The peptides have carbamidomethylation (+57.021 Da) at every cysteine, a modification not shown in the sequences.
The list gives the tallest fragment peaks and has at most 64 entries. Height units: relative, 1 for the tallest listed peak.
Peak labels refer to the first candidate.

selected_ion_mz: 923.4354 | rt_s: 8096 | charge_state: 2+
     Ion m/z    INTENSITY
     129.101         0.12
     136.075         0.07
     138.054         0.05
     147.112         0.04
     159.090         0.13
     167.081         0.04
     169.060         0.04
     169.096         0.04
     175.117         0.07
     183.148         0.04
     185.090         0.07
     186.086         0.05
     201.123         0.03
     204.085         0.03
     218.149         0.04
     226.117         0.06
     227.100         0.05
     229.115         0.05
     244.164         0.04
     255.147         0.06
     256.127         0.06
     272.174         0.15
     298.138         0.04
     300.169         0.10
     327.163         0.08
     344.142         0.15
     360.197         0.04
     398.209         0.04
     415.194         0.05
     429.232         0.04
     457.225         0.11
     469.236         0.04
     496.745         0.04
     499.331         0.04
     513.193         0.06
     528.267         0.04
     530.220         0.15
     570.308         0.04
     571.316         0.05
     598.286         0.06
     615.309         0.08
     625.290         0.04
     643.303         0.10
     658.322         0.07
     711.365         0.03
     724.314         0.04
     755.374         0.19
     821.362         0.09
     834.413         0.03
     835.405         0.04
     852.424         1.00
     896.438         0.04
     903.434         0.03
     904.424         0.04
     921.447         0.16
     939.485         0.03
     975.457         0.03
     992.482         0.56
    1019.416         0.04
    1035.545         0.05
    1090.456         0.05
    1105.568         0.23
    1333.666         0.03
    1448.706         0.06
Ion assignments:
* 175.117 = y1
* 360.197 = y4
* 658.322 = y7
* 755.374 = y8
* 852.424 = y9
* 1019.416 = y10
* 1090.456 = y11
* 300.169 = b2
* 415.194 = b3
* 530.220 = b4
* 643.303 = b5
* 834.413 = y9-H2O
* 835.405 = y9-NH3
* 921.447 = y10-H3PO4
* 992.482 = y11-H3PO4
* 496.745 = y11-H3PO4++
* 1105.568 = y12-H3PO4
* 1333.666 = y14-H3PO4
* 1448.706 = y15-H3PO4
* 625.290 = b5-H2O
* 896.438 = b8-H3PO4
* 272.174 = a2
* 615.309 = a5
* 186.086 = internal GGA
* 201.123 = internal LD-CO
* 229.115 = internal LD
* 344.142 = internal LDD
* 457.225 = internal LDDL
* 159.090 = imm. W
Call: WLDDLLAS(ph)PPPNSGGAR, probability 99%
Modifications: phosphorylation on S8; Formula: C78H121N22O28P; Error: +5.6 ppm; Species: Rattus norvegicus

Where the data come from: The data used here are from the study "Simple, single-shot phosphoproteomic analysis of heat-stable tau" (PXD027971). Organisms in this study: Macaca mulatta and Rattus norvegicus. The protease used was trypsin. MS instrument: Q Exactive.